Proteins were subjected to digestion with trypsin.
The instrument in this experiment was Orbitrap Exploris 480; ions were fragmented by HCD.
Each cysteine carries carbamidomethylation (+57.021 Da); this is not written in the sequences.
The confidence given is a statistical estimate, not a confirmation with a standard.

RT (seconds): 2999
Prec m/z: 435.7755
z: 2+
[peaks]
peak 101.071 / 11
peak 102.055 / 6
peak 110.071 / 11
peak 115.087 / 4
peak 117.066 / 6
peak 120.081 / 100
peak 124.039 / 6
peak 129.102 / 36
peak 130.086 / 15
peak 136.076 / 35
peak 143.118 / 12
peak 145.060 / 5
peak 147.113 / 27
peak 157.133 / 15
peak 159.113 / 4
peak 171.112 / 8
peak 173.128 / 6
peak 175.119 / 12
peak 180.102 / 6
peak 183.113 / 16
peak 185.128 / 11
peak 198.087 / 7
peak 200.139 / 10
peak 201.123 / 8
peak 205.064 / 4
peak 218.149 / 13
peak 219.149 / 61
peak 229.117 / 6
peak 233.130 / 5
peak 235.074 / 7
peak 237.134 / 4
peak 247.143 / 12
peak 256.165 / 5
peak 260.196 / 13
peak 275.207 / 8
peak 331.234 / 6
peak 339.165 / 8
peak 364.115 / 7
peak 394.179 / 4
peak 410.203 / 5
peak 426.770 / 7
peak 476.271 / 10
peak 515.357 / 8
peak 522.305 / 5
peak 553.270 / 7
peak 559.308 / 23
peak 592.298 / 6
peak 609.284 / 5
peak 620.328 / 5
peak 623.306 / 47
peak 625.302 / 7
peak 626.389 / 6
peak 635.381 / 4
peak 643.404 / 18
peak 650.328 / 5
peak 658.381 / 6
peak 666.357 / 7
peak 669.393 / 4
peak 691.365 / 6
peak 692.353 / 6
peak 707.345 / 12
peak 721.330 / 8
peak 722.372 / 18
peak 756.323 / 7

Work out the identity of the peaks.
101.071 a1, 129.102 y1-H2O, 130.086 y1-NH3, 147.113 y1, 200.139 a2, 201.123 y2-NH3, 218.149 y2, 331.234 y3, 339.165 b3-NH3, 410.203 b4-NH3, 426.770 precursor-H2O^2+, 515.357 y5, 522.305 b5-H2O, 626.389 y6-NH3, 635.381 b6-H2O

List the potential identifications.
QVQALIAK - firm

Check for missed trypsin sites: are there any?
There are none.

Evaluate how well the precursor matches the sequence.
Since the calculated m/z is 435.7740, the error works out to +3.4 ppm.

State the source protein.
Imelysin-like domain-containing protein (RL0320, Q1MMJ2, Rhizobium johnstonii), residues 125 to 132 (other genes whose proteins hold it: 15).